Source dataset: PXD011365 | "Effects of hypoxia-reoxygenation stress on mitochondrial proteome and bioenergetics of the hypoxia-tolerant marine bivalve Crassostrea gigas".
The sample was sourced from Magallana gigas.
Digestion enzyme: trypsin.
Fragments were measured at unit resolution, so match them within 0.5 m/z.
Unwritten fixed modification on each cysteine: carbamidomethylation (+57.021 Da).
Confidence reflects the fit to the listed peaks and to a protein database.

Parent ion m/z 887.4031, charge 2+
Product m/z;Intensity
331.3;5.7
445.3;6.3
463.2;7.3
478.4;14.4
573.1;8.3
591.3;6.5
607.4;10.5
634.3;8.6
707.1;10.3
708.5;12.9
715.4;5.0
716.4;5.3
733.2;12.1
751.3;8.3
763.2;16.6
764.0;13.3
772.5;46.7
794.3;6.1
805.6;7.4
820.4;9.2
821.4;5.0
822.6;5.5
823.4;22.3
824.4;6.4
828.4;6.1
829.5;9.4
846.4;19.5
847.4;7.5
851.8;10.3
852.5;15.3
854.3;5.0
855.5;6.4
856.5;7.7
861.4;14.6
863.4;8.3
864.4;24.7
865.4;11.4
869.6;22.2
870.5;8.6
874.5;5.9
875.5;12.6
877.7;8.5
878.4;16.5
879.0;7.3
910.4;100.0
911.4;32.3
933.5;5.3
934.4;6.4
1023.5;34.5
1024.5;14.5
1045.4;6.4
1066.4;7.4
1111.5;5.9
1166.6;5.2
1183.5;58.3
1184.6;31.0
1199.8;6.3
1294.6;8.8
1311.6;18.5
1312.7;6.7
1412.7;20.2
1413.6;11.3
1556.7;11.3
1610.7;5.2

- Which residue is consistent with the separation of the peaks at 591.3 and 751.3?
  The residue matching the gap of 160.0 is cysteine (C) with carbamidomethylation, residue mass 160.0.

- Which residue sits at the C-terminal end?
  Residue: lysine (K).

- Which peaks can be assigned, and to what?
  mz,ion
331.3,y3
478.4,y4
607.4,y5
708.5,y6
823.4,y7
910.4,y8
1023.5,y9
1183.5,y10
1311.6,y11
1412.7,y12
707.1,y12^2+
772.5,y13^2+
463.2,b4
591.3,b5
751.3,b6
864.4,b7
1066.4,b9
1556.7,b13
1166.6,y10-NH3
1294.6,y11-NH3
445.3,b4-H2O
573.1,b5-H2O
733.2,b6-H2O
846.4,b7-H2O
933.5,b8-H2O
934.4,b8-NH3
1610.7,b14-NH3
878.4,prec-H2O^2+
824.4,y7 M+1
865.4,b7 M+1
911.4,y8 M+1
1024.5,y9 M+1
1184.6,y10 M+1
1312.7,y11 M+1
1413.6,y12 M+1

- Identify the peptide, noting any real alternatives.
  {"TEMTQCISDTEFLAK": "firm, 99%"}

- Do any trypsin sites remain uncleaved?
  None present.